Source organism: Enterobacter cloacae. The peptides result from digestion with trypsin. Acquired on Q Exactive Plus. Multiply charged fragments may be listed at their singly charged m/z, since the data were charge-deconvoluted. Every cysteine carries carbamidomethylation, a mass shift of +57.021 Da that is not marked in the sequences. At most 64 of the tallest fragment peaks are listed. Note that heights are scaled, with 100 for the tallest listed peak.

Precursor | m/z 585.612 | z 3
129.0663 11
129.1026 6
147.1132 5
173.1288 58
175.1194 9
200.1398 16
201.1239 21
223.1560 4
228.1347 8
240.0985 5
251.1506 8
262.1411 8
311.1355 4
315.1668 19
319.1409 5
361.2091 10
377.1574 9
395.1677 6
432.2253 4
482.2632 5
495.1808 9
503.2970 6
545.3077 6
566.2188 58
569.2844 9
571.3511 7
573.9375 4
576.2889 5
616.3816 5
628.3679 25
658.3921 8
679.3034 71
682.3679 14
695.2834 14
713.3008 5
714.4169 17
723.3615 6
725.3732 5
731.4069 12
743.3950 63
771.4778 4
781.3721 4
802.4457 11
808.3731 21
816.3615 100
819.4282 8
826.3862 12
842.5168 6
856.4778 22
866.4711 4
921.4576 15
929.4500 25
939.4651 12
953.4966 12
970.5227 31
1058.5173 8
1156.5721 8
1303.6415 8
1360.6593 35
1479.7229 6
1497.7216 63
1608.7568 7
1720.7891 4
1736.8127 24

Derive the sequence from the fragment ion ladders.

The 3+ precursor ion, m/z 585.612, has neutral mass 1753.814 Da.

y-ion ladder, read starting at the C-terminus, from H2O plus a proton (19.018):
y1 175.1194: +156.1016 = R
y3 495.1808: +320.0614 = a gap consistent with C(+57.02) + C(+57.02)
y4 566.2188: +71.0380 = A
y5 679.3034: +113.0846 = L/I
y6 816.3615: +137.0581 = H
y7 929.4500: +113.0885 = L/I
y9 1156.5721: +227.1221 = a gap (could be A + R, or L/I + N, or Q + V, in either order)
y10 1303.6415: +147.0694 = F
y11 1360.6593: +57.0178 = G
y12 1497.7216: +137.0623 = H
Step from the last y ion to MH+: 257.10 = a gap (could be A + W, or C(+57.02) + P, or E + Q, in either order)

b series from the N-terminal end, starting value H+ (1.007):
b? 395.1677: +394.1604 = a gap that this step does not resolve
b? 713.3008: +318.1331 = a gap that this step does not resolve
b? 826.3862: +113.0854 = L/I
b? 939.4651: +113.0789 = L/I

b 713.3008 plus y 1156.5721 differs from the neutral mass plus two protons by 114.04 = N

Partial sequence: {257.10}HGFNLLHLA{320.0614}R. Read L as L or I.

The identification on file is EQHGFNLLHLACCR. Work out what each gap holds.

EQ weighs 257.101, for the gap of 257.10.
C[+57.0215]C[+57.0215] weighs 320.061, for the gap of 320.0614.
Its calculated mass is 1753.814 Da, and the precursor gives 1753.814.

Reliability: 0.99
Peak labels: 175.1194 is y1; 495.1808 is y3; 566.2188 is y4; 679.3034 is y5; 816.3615 is y6; 929.4500 is y7; 1156.5721 is y9; 1303.6415 is y10; 1360.6593 is y11; 1497.7216 is y12; 395.1677 is b3; 713.3008 is b6; 826.3862 is b7; 939.4651 is b8; 1608.7568 is y13-NH3; 240.0985 is b2-H2O; 377.1574 is b3-H2O; 695.2834 is b6-H2O; 808.3731 is b7-H2O; 921.4576 is b8-H2O; 1058.5173 is b9-H2O; 200.1398 is internal NL-CO; 223.1560 is internal LH-CO; 228.1347 is internal NL; 251.1506 is internal LH; 319.1409 is internal GFN; 432.2253 is internal GFNL